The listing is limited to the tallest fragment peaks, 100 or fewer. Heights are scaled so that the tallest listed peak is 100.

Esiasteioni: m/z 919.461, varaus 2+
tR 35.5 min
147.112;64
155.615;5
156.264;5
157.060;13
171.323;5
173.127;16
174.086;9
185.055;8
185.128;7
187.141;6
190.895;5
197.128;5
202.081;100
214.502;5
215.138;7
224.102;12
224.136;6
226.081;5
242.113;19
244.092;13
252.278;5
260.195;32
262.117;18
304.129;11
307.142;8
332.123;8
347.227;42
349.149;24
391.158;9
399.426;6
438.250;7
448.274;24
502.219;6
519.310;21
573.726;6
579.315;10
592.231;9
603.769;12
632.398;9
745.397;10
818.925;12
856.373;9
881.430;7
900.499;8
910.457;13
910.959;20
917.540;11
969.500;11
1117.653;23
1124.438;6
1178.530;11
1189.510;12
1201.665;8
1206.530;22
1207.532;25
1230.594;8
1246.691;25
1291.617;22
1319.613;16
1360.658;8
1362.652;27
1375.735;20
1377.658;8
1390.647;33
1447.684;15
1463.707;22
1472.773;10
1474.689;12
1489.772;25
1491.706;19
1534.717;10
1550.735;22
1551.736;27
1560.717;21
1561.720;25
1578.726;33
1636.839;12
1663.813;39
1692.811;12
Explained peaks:
m/z 147.112: y1
m/z 260.195: y2
m/z 347.227: y3
m/z 448.274: y4
m/z 519.310: y5
m/z 632.398: y6
m/z 917.540: y8
m/z 1117.653: y10
m/z 1246.691: y11
m/z 1375.735: y12
m/z 1489.772: y13
m/z 745.397: y13^2
m/z 1636.839: y14
m/z 818.925: y14^2
m/z 202.081: b2
m/z 349.149: b3
m/z 592.231: b5
m/z 1206.530: b10
m/z 603.769: b10^2
m/z 1319.613: b11
m/z 1390.647: b12
m/z 1491.706: b13
m/z 1578.726: b14
m/z 185.055: b2-NH3
m/z 332.123: b3-NH3
m/z 1189.510: b10-NH3
m/z 1560.717: b14-H2O
m/z 174.086: a2
m/z 1178.530: a10
m/z 1291.617: a11
m/z 1362.652: a12
m/z 1463.707: a13
m/z 1550.735: a14
m/z 910.457: precursor-H2O^2
m/z 185.128: internal LA
m/z 226.081: internal NE-H2O
m/z 244.092: internal NE
m/z 262.117: internal NF
m/z 391.158: internal FNE
m/z 910.959: precursor-H2O^2 iso1
m/z 1207.532: b10 iso1
m/z 1551.736: a14 iso1
m/z 1561.720: b14-H2O iso1
Interpretation: SNFNEESLRELATSIK
P(correct): 0.99
Alternative assignments: n/a
PTMs: none; Molecular formula: C78H128N22O29; Calculated mass: 1836.9218 Da; Explained intensity: 73%; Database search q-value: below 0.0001; Neutral mass: 1836.907 Da

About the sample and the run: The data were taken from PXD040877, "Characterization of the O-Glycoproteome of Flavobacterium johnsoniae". Taxonomy: Flavobacterium johnsoniae UW101. Cleavage enzyme: trypsin. Data acquired on Orbitrap Fusion Lumos.